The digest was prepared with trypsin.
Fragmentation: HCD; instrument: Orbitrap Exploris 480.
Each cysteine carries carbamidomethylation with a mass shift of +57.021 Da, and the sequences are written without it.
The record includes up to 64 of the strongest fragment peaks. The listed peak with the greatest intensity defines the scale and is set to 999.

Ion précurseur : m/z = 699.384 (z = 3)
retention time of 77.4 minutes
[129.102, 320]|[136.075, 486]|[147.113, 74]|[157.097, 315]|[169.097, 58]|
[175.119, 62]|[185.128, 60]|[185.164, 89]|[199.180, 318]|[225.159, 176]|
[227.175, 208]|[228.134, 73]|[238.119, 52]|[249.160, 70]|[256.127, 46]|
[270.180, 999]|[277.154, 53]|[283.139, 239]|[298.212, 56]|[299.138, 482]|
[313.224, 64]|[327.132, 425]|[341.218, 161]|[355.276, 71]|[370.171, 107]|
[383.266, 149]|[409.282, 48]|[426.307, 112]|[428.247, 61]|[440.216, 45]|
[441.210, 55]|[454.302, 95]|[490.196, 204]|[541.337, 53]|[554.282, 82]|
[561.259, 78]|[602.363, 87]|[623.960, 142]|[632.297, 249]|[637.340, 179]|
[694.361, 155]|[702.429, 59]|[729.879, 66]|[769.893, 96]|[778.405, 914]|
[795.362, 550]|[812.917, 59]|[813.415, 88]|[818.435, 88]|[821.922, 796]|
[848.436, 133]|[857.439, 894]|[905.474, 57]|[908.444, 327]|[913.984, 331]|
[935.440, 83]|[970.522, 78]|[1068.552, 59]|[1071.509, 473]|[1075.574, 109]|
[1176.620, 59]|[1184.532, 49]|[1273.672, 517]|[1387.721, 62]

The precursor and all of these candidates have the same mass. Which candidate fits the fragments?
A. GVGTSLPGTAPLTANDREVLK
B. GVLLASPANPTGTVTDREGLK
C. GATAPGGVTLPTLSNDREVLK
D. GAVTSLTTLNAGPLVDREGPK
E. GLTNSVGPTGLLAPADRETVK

Select B (GVLLASPANPTGTVTDREGLK). How many b and y ions match? 3 for A, 20 for B, 1 for C, 2 for D and 2 for E.

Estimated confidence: confident, 99%
Identified fragments: 270.180 -> b3, 778.405 -> y15++, 857.439 -> y17++, 821.922 -> y16++, 1273.672 -> y12, 913.984 -> y18++, 129.102 -> a2, 199.180 -> internal-LL-CO, 157.097 -> b2, 283.139 -> internal-PAN, 227.175 -> internal-LL, 637.340 -> y12++, 694.361 -> y13++, 383.266 -> b4, 848.436 -> y17-H2O++, 426.307 -> a5, 1075.574 -> y10, 370.171 -> internal-SPAN, 769.893 -> y15-NH3++, 454.302 -> b5, 818.435 -> y7, 813.415 -> y16-NH3++, 602.363 -> y5, 970.522 -> y19++, 147.113 -> y1, 729.879 -> y14++, 1387.721 -> y13, 428.247 -> y4-H2O, 185.128 -> internal-LA, 812.917 -> y16-H2O++, 1176.620 -> y11, 169.097 -> internal-PA, 905.474 -> y18-NH3++, 298.212 -> internal-LLA, 541.337 -> b6, 238.119 -> internal-ASP-H2O, 256.127 -> internal-ASP
Likely also present: YYYLYAEDAAR, 2+, precursor 699.32. Ions: 175.119 -> y1, 327.132 -> b2, 490.196 -> b3, 561.259 -> y5, 632.297 -> y6, 795.362 -> y7, 908.444 -> y8, 1071.509 -> y9